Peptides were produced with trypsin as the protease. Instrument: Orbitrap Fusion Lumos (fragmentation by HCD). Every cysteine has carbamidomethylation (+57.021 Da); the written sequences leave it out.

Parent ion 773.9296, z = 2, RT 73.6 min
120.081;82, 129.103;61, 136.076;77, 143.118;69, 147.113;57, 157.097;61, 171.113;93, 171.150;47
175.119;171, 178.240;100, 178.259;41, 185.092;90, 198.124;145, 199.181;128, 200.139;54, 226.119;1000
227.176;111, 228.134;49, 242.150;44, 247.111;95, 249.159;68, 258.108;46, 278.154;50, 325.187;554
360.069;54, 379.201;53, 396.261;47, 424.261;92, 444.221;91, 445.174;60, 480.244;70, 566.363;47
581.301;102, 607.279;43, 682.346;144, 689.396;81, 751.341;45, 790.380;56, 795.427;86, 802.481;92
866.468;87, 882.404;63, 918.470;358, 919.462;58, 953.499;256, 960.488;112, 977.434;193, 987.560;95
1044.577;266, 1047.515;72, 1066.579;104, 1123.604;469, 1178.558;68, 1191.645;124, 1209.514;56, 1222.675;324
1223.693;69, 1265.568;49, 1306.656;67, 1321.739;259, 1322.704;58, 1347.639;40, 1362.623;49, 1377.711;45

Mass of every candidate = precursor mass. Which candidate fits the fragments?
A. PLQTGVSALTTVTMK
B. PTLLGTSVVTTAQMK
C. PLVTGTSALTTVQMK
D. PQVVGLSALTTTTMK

PQVVGLSALTTTTMK, candidate D. Matched b and y ions by option: 3 for A, 2 for B, 2 for C and 16 for D.

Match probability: 0.99
Peak identities:
147.113,y1
278.154,y2
379.201,y3
480.244,y4
581.301,y5
682.346,y6
795.427,y7
866.468,y8
953.499,y9
1066.579,y10
1123.604,y11
1222.675,y12
1321.739,y13
226.119,b2
325.187,b3
424.261,b4
129.103,y1-H2O
198.124,a2
396.261,a4
143.118,int(GL-CO)
157.097,int(VG)
171.113,int(GL)
200.139,int(QV-CO)
228.134,int(QV)